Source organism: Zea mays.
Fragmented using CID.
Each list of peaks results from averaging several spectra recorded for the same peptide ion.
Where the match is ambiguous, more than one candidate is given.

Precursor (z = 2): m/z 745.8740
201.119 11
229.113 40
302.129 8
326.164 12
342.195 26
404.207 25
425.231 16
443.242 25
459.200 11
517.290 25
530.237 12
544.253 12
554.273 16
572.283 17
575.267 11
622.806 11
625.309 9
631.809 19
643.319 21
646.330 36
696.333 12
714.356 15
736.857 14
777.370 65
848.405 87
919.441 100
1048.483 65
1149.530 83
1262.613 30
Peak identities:
ion	m/z
y4	404.207
y5	517.290
y6	646.330
y7	777.370
y8	848.405
y9	919.441
y10	1048.483
y11	1149.530
y11^2+	575.267
y12	1262.613
y12^2+	631.809
y13^2+	696.333
b2	229.113
b3	342.195
b4	443.242
b5	572.283
b6	643.319
b7	714.356
y12-18^2+	622.806
b4-18	425.231
b5-18	554.273
b6-18	625.309
a2	201.119
precursor-18^2+	736.857
internal TEA	302.129
Possible sequences:
* VEITEAAMELGAEK 0.99
Backbone bonds with an ion: 10 of 13
Residues whose order the peaks leave open: G11-K14